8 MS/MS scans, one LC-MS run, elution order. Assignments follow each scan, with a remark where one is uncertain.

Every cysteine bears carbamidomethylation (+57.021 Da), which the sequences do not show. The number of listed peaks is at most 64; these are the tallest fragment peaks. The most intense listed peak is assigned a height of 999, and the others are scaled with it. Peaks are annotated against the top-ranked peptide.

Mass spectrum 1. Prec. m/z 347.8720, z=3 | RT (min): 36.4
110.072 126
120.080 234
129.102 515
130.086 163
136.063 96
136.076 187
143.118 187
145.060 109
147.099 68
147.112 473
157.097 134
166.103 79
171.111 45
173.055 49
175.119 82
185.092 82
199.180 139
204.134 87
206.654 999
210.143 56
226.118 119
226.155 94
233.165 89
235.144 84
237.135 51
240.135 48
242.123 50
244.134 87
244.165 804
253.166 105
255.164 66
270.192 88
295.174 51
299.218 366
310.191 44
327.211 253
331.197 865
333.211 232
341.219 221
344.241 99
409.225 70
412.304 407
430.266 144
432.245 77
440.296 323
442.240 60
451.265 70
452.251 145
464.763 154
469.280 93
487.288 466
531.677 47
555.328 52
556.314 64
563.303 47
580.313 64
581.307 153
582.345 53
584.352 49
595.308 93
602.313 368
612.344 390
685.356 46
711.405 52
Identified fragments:
331.197 y3
244.165 y2
129.102 y1-H2O
147.112 y1
487.288 y5
412.304 a4
612.344 b6
602.313 y6
299.218 a3
440.296 b4
327.211 b3
143.118 internal GI-CO
130.086 y1-NH3
464.763 y9++
430.266 y4
157.097 y3-H2O++
145.060 internal N[+0.9840]G-CO
253.166 b2-NH3
226.155 y2-H2O
469.280 y5-H2O
270.192 b2
235.144 y5-H2O++
185.092 internal SP
166.103 y3++
442.240 internal RGIN[+0.9840]
555.328 b5
711.405 b7
584.352 a6
173.055 internal N[+0.9840]G
171.111 internal GI
310.191 b3-NH3
Best candidate: IRGIN[+0.9840]GVSPK
Match confidence: firm
Explained intensity: 63% | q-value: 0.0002 | Neutral mass: 1040.594 Da

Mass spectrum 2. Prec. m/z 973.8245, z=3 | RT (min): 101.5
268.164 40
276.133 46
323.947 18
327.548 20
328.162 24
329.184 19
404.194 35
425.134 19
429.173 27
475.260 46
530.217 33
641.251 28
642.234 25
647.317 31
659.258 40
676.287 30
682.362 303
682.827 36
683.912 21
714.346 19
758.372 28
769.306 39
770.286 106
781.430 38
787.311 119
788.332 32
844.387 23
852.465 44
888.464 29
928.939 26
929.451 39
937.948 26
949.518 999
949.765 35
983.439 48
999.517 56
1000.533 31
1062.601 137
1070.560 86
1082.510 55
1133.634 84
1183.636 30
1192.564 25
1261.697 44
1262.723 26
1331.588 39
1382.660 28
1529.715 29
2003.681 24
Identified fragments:
949.518 y10
682.362 y7
1062.601 y11
787.311 b7
770.286 b7-NH3
1133.634 y12
1082.510 b10
983.439 b9
475.260 y10++
276.133 internal FQ
852.465 y9
1261.697 y13
659.258 b6
268.164 internal PAV
769.306 b7-H2O
781.430 y8
404.194 internal FQQ
530.217 b5
1529.715 b14
1382.660 b13
641.251 b6-H2O
429.173 b4
642.234 b6-NH3
1192.564 b11-H2O
328.162 internal QQA
Best candidate: AQDNTEQPVVQTAFQQALPAVPQAGGPR at M+1
Match confidence: firm
Explained intensity: 77% | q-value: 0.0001 | Neutral mass: 2918.452 Da (M+1 peak)

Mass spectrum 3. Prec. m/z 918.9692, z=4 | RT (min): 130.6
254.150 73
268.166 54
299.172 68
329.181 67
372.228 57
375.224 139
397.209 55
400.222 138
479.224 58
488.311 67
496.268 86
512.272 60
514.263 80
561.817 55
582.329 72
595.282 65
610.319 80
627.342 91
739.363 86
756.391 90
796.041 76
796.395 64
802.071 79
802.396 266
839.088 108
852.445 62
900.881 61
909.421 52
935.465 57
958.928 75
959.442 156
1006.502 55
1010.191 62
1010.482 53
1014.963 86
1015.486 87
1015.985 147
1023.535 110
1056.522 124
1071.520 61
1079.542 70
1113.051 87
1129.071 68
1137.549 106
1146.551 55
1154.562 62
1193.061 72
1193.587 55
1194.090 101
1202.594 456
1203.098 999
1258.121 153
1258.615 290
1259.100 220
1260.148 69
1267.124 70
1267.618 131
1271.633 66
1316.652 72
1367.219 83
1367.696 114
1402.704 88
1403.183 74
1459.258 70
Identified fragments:
1203.098 y20++
1258.615 y21-NH3++
802.396 y20+++
1258.121 y21-H2O++
375.224 y3
400.222 b4
1267.618 y21++ 13C
1023.535 b10-H2O
1194.090 y20-H2O++
627.342 b6
756.391 b7
1402.704 y24++
739.363 b7-NH3
514.263 b5
610.319 b6-NH3
1316.652 y22++
1267.124 y21++
1459.258 y25++
299.172 b3
488.311 y4
329.181 internal TNI
852.445 b8-NH3
1154.562 y19++
935.465 y24+++
372.228 a4
Best candidate: LNATNIELATVQPGQN[+0.9840]FHMFTKEELEEVIKDI
Match confidence: tentative
Other contenders: LNATNIELATVQPGQ[+0.9840]NFHMFTKEELEEVIKDI [speculative]; LNATNIELATVQPGQNFHMFTKEELEEVIKDI at M+1 [speculative]; LNATNIELATVQ[+0.9840]PGQNFHMFTKEELEEVIKDI [speculative]
Neutral mass: 3671.848 Da

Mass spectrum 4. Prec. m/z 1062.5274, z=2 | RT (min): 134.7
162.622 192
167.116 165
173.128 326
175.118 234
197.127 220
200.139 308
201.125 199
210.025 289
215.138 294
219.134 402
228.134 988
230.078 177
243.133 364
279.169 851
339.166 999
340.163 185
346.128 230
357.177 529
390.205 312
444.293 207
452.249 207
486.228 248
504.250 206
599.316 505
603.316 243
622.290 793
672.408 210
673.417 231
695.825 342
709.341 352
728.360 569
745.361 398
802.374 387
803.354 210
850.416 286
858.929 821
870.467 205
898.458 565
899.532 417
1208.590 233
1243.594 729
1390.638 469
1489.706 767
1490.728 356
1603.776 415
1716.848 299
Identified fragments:
339.166 internal NLE-H2O
228.134 internal NL
279.169 y2
858.929 b16++
622.290 b12++
1489.706 b14
1243.594 b12
728.360 b7
898.458 b9
357.177 internal NLE
599.316 b6
1390.638 b13
1603.776 b15
745.361 b14++
802.374 b15++
243.133 internal IE
695.825 b13++
390.205 y3-H2O
200.139 internal NL-CO
1716.848 b16
215.138 internal LT
850.416 b16-NH3++
486.228 b5
1208.590 y10-H2O
197.127 internal LT-H2O
870.467 a9
230.078 internal ND
Best candidate: ANDGKIEGLTDEFVNLEFL
Match confidence: firm
Explained intensity: 73% | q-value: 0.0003 | Neutral mass: 2123.040 Da | Cleavage: one end was not made by the enzyme

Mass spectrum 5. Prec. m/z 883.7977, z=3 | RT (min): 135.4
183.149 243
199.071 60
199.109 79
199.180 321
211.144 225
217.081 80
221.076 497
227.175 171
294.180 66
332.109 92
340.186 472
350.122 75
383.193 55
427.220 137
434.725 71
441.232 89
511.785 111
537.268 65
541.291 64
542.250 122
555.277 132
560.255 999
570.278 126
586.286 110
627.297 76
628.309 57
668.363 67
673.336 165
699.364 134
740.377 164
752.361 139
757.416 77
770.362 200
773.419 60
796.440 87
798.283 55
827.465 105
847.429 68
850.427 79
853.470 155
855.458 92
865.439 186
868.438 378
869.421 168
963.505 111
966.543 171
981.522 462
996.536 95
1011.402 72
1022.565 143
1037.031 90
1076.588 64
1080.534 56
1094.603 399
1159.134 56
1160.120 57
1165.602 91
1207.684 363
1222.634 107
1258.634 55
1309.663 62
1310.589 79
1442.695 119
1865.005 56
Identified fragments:
560.255 y5
221.076 y2
340.186 internal PLE
1094.603 b10
1207.684 b11
199.180 a2
227.175 b2
966.543 b9
673.336 y6
853.470 b8
427.220 internal PLES
555.277 internal PSPTAT
570.278 internal PTLEE
542.250 y5-H2O
1442.695 y14
332.109 y3-H2O
441.232 internal PTLE
796.440 b7
627.297 internal PTLEEG
350.122 y3
1076.588 b10-H2O
1258.634 y12
383.193 internal PSPT
Best candidate: IIPTLEEGLQLPSPTATSQLPLESD
Match confidence: good
Explained intensity: 51% | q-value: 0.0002 | Neutral mass: 2648.371 Da | Cleavage: one end was not made by the enzyme

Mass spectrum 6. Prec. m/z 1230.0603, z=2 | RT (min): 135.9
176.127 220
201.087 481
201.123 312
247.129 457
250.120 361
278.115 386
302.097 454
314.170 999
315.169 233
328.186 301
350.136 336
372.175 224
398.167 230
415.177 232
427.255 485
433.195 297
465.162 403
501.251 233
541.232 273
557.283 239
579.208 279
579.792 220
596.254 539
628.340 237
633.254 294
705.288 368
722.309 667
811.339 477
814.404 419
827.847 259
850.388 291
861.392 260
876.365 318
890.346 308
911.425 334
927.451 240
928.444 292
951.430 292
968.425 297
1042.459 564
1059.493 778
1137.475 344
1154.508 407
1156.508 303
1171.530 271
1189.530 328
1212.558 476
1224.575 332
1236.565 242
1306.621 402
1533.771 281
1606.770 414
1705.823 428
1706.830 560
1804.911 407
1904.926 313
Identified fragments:
314.170 b3
1059.493 b9
1042.459 b9-NH3
596.254 y5
427.255 b4
201.087 b2
811.339 y7
247.129 y2
302.097 internal GED
814.404 b7
1154.508 y11
465.162 internal YGED
1137.475 y11-NH3
350.136 internal YGE
911.425 b8-NH3
1189.530 b10-NH3
433.195 y4
928.444 b8
628.340 b6
315.169 internal LSN
415.177 y4-H2O
Best candidate: AEILSNWNMFVGSQATNYGEDL
Match confidence: firm
Explained intensity: 45% | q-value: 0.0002 | Neutral mass: 2458.106 Da | Cleavage: one end was not made by the enzyme

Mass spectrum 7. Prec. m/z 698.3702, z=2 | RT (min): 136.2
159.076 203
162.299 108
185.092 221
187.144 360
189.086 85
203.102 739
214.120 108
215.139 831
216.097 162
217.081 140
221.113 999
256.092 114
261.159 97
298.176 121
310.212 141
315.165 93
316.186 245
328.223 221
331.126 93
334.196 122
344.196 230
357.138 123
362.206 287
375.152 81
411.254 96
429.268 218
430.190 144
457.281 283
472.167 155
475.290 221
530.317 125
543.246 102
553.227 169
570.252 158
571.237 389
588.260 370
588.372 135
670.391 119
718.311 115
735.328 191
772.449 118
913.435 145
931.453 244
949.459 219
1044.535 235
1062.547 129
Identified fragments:
221.113 y2
215.139 internal IT
203.102 y2-H2O
571.237 b6-NH3
588.260 b6
187.144 internal IT-CO
362.206 internal FIT
316.186 y3-H2O
931.453 b9-H2O
1044.535 b10-H2O
344.196 internal FIT-H2O
328.223 internal ITI
475.290 internal FITI
949.459 b9
429.268 y4-H2O
159.076 b2
735.328 b7
216.097 internal TN
570.252 b6-H2O
472.167 b5-NH3
430.190 internal DTNV
310.212 internal ITI-H2O
217.081 internal TD
1062.547 b10
530.317 y5-H2O
357.138 b4-H2O
334.196 y3
256.092 b3-H2O
214.120 internal NV
261.159 internal FI
331.126 internal DTN
315.165 internal TNV
189.086 internal TD-CO
375.152 b4
Best candidate: GTDTNVFITILTT
Match confidence: firm
Explained intensity: 83% | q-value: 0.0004 | Neutral mass: 1394.726 Da | Cleavage: one end was not made by the enzyme

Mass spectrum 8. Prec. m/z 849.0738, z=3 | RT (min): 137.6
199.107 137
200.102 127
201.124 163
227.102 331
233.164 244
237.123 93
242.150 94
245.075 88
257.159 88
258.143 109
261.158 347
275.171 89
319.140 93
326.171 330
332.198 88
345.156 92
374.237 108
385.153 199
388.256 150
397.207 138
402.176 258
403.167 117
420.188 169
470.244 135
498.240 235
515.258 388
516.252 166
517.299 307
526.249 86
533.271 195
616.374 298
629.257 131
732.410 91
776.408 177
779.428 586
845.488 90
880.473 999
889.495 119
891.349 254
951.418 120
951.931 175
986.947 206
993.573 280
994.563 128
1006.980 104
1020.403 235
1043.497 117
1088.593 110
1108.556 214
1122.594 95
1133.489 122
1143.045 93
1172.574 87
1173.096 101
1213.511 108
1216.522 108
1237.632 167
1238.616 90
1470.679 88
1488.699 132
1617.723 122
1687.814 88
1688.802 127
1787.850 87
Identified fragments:
261.158 b2
233.164 a2
986.947 y18++
951.418 y17++
1043.497 y19++
374.237 y3
1213.511 b11
1143.045 y21++
732.410 y6
845.488 y7
1470.679 b14
332.198 b3
Best candidate: LFAQLAGDDMEVSATELMNILNK and a sodium ion in place of a proton (+21.982 Da), position not fixed by the fragments
Match confidence: tentative
Neutral mass: 2544.200 Da

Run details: Sample source (organism): Cricetulus griseus. Conditions of this sample: strain: CHO-K1 (monoclonal antibody producing); material: cells; medium: SFM-II; treatment: temperature shift to 31 °C. The digest was prepared with trypsin. Instrument and fragmentation method: Orbitrap Eclipse, HCD.